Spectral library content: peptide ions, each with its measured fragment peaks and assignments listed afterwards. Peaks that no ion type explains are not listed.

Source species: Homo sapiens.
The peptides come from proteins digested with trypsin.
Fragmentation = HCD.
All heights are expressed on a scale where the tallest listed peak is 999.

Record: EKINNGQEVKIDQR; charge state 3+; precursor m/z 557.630
  157.109(18) <y1-H2O>
  175.120(62) <y1>
  228.135(20) <internal IN>
  228.172(12) <internal VK>
  229.096(14) <internal NN>
  240.135(210) <b2-H2O>
  258.147(19) <b2>
  285.169(30) <y2-H2O>
  286.153(74) <y2-NH3>
  303.179(999) <y2>
  353.221(52) <b3-H2O>
  357.216(47) <internal EVK>
  371.230(26) <b3>
  418.207(61) <y3>
  456.286(23) <internal VKID>
  531.291(163) <y4>
  659.388(135) <y5>
  758.456(54) <y6>
  887.496(49) <y7>
Assignment confidence: fairly high

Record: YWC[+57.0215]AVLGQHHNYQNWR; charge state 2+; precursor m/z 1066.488
  175.118(97) <y1>
  232.075(61) <internal C[+57.0215]A>
  322.154(126) <a2>
  323.147(51) <internal GQH>
  331.142(124) <internal C[+57.0215]AV>
  350.150(277) <b2>
  361.198(86) <y2>
  475.238(128) <y3>
  510.182(248) <b3>
  581.214(275) <b4>
  603.303(98) <y4>
  633.288(79) <y9-NH3++>
  652.286(79) <a5>
  670.309(96) <y10++>
  680.284(200) <b5>
  726.847(127) <y11++>
  766.364(276) <y5>
  776.376(100) <y12++>
  811.896(83) <y13++>
  880.402(501) <y6>
  891.909(285) <y14++>
  984.950(101) <y15++>
  1017.460(628) <y7>
  1057.473(112) <parent-H2O++>
  1057.979(269) <parent-NH3++>
  1058.484(411) <parent-NH3++ isotope>
  1115.513(262) <b9>
  1154.529(706) <y8>
  1282.584(100) <y9>
  1339.612(999) <y10>
  1452.680(660) <y11>
Assignment confidence: high

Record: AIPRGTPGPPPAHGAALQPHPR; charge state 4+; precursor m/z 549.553
  101.071(233) <immonium Q>
  110.071(618) <immonium H>
  115.087(74) <internal AA-CO>
  143.081(76) <internal AA>
  155.080(65) <internal PG>
  157.133(999) <a2>
  159.076(83) <internal GT>
  175.118(241) <y1>
  185.128(211) <b2>
  226.118(72) <internal QP>
  253.645(83) <y4++>
  272.170(197) <y2>
  409.227(76) <y3>
  506.281(852) <y4>
  542.292(323) <y10++>
  566.300(301) <internal PRGTPG>
  596.350(150) <b6>
  626.336(217) <y12++>
  634.338(73) <y5>
  666.348(76) <y13-NH3++>
  671.023(350) <y20+++>
  674.861(637) <y13++>
  689.366(78) <b15++>
  723.382(204) <y14++>
  724.881(261) <b16++>
  747.422(80) <y6>
  750.424(889) <b8>
  751.904(73) <y15++>
  889.503(64) <y8>
  946.521(463) <y9>
  1083.565(69) <y10>
Assignment confidence: high